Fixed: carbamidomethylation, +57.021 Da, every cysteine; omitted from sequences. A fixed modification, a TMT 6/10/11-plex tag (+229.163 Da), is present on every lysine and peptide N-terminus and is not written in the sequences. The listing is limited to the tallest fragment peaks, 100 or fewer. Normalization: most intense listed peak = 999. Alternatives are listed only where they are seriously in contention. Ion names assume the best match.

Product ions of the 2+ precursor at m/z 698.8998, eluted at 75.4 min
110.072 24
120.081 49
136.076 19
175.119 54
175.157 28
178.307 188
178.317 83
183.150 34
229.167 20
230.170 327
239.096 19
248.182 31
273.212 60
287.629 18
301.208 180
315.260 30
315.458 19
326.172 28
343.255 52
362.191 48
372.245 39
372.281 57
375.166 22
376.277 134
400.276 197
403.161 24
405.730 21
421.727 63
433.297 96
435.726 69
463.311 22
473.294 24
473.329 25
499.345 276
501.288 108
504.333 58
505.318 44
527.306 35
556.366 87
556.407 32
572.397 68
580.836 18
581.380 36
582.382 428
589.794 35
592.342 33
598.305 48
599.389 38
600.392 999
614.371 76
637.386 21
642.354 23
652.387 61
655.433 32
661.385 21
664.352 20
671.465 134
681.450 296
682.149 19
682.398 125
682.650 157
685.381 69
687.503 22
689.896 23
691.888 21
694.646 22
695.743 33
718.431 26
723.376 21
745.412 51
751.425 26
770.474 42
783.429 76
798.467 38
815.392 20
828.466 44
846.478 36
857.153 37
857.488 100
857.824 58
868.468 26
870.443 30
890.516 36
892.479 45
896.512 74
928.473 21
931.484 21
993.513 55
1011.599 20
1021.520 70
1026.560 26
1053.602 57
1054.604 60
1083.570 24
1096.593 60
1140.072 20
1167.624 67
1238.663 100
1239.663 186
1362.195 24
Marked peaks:
  120.08 imm. F
  230.17 tag ion
  273.21 a1
  301.21 b1
  372.25 b2
  376.28 y1
  473.29 a3
  501.29 b3
  505.32 y2
  614.37 b4
  652.39 y3
  689.90 prec-H2O²⁺
  745.41 b5
  783.43 y4
  892.48 b6
  896.51 y5
  1021.52 b7
  1096.59 y7
Best hit: AAELMFEK
Assignment confidence: 99%
Could also be: none
Molecular formula: C58[13C]8H107N11[15N]2O17S
Monoisotopic mass: 1395.7838 Da
Mass error: +0.9 ppm
Matched intensity: 21%
Bond coverage: 7 of 7
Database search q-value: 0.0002
Order taken from the database: none

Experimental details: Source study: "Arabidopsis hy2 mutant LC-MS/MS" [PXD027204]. The analysed material came from Arabidopsis thaliana. The sample: strain: Col-4; material: seedlings; genotype: wild type; medium: half-strength Murashige and Skoog, 1% sucrose, agar; fraction: 5. Protease used: trypsin. Note that the data were acquired on Orbitrap Fusion Lumos with HCD fragmentation.